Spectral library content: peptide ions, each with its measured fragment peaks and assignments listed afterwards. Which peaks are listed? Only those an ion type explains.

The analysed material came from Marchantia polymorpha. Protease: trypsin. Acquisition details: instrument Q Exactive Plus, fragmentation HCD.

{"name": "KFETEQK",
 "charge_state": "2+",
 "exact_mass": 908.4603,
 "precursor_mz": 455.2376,
 "mz": [101.072, 101.108, 102.055, 120.081, 129.102, 130.087, 147.113, 257.161, 258.143, 275.171, 276.170, 405.216, 446.723, 505.261, 616.297, 634.301, 763.355, 781.373],
 "intensity": [6, 4, 5, 6, 100, 12, 17, 7, 13, 10, 3, 5, 12, 12, 5, 16, 6, 30],
 "label": ["immonium Q", "a1", "immonium E", "immonium F", "y1-18", "y1-17", "y1", "y2-18", "y2-17", "y2", "b2", "b3", "precursor-17^2", "y4", "y5-18", "y5", "b6", "y6"]}
P(correct): 99%

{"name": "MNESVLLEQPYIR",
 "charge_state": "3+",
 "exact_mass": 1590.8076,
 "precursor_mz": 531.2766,
 "mz": [101.071, 102.055, 104.053, 136.075, 175.118, 199.179, 215.138, 225.122, 227.175, 233.127, 240.097, 243.133, 244.092, 246.090, 258.106, 261.123, 271.175, 274.662, 288.202, 375.131, 444.152, 451.267, 548.317, 561.232, 656.310, 657.290, 659.350, 674.313, 676.375, 770.375, 787.397, 805.417, 918.502],
 "intensity": [14, 22, 7, 6, 21, 5, 10, 3, 4, 4, 12, 9, 7, 6, 5, 7, 4, 18, 7, 7, 4, 9, 100, 6, 5, 6, 11, 11, 18, 5, 5, 18, 8],
 "label": ["immonium Q", "immonium E", "immonium M", "immonium Y", "y1", "int(LL-28)", "int(LE-28)", "int(LE-18)", "int(LL)", "int(PY-28)", "int(EQ-18)", "int(LE)", "int(NE)", "b2", "int(EQ)", "int(PY)", "y2-17", "y4^2", "y2", "b3", "b4-18", "y3", "y4", "b5", "b6-18", "b6-17", "y5-17", "b6", "y5", "b7-17", "b7", "y6", "y7"]}
P(correct): 99%

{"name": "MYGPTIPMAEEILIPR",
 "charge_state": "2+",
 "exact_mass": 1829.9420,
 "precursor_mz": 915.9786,
 "mz": [104.053, 136.075, 155.081, 175.119, 181.097, 199.107, 238.118, 256.129, 267.116, 272.171, 295.112, 352.133, 369.213, 385.255, 498.341, 532.215, 550.232, 584.824, 611.424, 635.321, 645.306, 663.318, 671.304, 869.503, 940.550, 1071.593, 1168.637, 1281.719, 1479.819, 1536.842],
 "intensity": [3, 7, 1, 2, 4, 2, 7, 7, 6, 11, 2, 2, 2, 3, 1, 5, 2, 3, 2, 6, 10, 4, 2, 2, 3, 2, 100, 4, 2, 4],
 "label": ["immonium M", "immonium Y", "int(GP)", "y1", "int(PT-18)", "int(PT)", "int(GPT-18)", "int(GPT)", "a2", "y2", "b2", "b3", "int(GPTI)", "y3", "y4", "b5-18", "b5", "y10^2", "y5", "a6", "b6-18", "b6", "int(PMAEEI)", "y7", "y8", "y9", "y10", "y11", "y13", "y14"]}
P(correct): 99%

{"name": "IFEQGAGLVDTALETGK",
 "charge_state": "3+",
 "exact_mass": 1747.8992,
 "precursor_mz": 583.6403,
 "mz": [120.080, 129.065, 129.102, 145.097, 147.112, 173.092, 186.123, 187.107, 189.086, 199.071, 204.134, 215.102, 217.081, 233.164, 240.097, 243.133, 258.106, 261.159, 270.107, 277.117, 288.117, 299.170, 305.181, 390.201, 401.203, 405.177, 408.710, 416.214, 434.223, 458.242, 518.263, 547.306, 557.270, 575.281, 618.343, 675.344, 685.329, 686.314, 703.338, 719.391, 788.425, 816.414, 834.417, 933.486],
 "intensity": [25, 7, 14, 6, 11, 6, 6, 6, 9, 8, 30, 14, 9, 36, 8, 6, 6, 20, 11, 11, 11, 10, 48, 7, 6, 10, 7, 13, 33, 9, 6, 55, 11, 10, 48, 9, 12, 9, 40, 41, 8, 46, 100, 31],
 "label": ["immonium F", "int(GA)", "y1-18", "int(TA-28)", "y1", "int(TA)", "y2-18", "y2-17", "int(DT-28)", "int(DT-18)", "y2", "int(VD)", "int(DT)", "a2", "int(EQ-18)", "int(LE)", "int(EQ)", "b2", "int(DTA-18)", "int(FE)", "int(DTA)", "int(GAGL)", "y3", "b3", "int(DTAL)", "int(FEQ)", "y8-18^2", "y4-18", "y4", "y9-18^2", "b4", "y5", "b5-18", "b5", "y6", "a7", "b7-18", "b7-17", "b7", "y7", "a8", "b8", "y8", "y9"]}
P(correct): 99%

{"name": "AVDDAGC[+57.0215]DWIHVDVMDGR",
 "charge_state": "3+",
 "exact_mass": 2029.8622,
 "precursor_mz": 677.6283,
 "mz": [110.071, 143.117, 159.091, 171.112, 175.118, 187.071, 187.107, 203.065, 215.100, 218.059, 231.060, 232.139, 237.134, 276.063, 286.139, 302.095, 330.129, 333.085, 347.166, 359.117, 401.165, 404.122, 462.141, 464.717, 478.207, 521.259, 577.274, 614.299, 671.812, 692.300, 751.826, 780.336, 791.368, 815.855, 873.368, 921.877, 922.377, 928.426, 930.882, 1041.512, 1227.589, 1342.616],
 "intensity": [4, 100, 2, 35, 3, 2, 2, 3, 3, 2, 7, 39, 2, 2, 7, 7, 3, 5, 3, 2, 4, 3, 2, 9, 5, 2, 11, 5, 4, 18, 6, 20, 16, 14, 9, 3, 4, 38, 25, 10, 4, 3],
 "label": ["immonium H", "a2", "immonium W", "b2", "y1", "int(DA)", "int(VD-28)", "int(DD-28)", "int(VD)", "int(GC[+57.0215])", "int(DD)", "y2", "int(HV)", "int(C[+57.0215]D)", "b3", "int(DDA)", "int(VDD)", "int(GC[+57.0215]D)", "y3", "int(DDAG)", "b4", "int(DAGC[+57.0215])", "int(C[+57.0215]DW)", "y8^2", "y4", "y9^2", "y5", "y10^2", "y11^2", "y6", "y12^2", "y13^2", "y7", "y14^2", "y15^2", "y16-18^2", "y16-17^2", "y8", "y16^2", "y9", "y10", "y11"]}
P(correct): 99%